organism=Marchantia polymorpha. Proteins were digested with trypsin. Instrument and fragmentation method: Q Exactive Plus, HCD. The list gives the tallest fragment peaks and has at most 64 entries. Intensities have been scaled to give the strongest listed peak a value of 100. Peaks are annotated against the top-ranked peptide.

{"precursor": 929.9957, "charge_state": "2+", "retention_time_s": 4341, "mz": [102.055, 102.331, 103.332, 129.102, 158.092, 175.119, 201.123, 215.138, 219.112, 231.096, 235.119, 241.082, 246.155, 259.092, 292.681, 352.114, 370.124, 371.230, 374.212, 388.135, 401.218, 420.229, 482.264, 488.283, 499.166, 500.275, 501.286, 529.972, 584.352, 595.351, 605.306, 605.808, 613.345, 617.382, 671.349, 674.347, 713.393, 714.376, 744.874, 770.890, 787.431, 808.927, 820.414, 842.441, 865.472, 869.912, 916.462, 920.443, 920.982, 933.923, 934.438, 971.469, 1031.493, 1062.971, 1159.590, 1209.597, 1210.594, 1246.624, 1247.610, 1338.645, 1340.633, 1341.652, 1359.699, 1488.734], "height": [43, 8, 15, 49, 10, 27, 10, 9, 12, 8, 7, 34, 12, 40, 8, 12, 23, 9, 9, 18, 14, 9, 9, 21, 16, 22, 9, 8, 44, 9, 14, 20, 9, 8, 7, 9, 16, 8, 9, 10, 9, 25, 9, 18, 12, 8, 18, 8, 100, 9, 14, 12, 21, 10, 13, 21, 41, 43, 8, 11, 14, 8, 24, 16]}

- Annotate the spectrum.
  - 920.982: precursor-H2O²⁺
- 1246.624: y11
- 102.055: a1
- 175.119: y1
- 808.927: y14²⁺
- 1359.699: y12
- 500.275: b4
- 488.283: y4
- 1031.493: y9
- 916.462: y8
- 1488.734: y13
- 1159.590: y10
- 865.472: y15²⁺
- 201.123: int. IS
- 158.092: y1-NH3
- 787.431: y7
- 215.138: a2
- 595.351: b5-H2O
- 371.230: b3
- 613.345: b5
- 744.874: y13²⁺
- 482.264: b4-H2O
- 674.347: y6
- 671.349: y12-H2O²⁺

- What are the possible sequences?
  ELKEISKDEIADALER
Estimated confidence: 99%
Also possible: none close

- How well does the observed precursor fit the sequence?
  Referenced to the computed m/z of 929.9915, the error is +4.6 ppm.

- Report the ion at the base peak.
  You are looking at precursor-H2O²⁺ at m/z 920.982, which corresponds to the whole peptide after loss of water.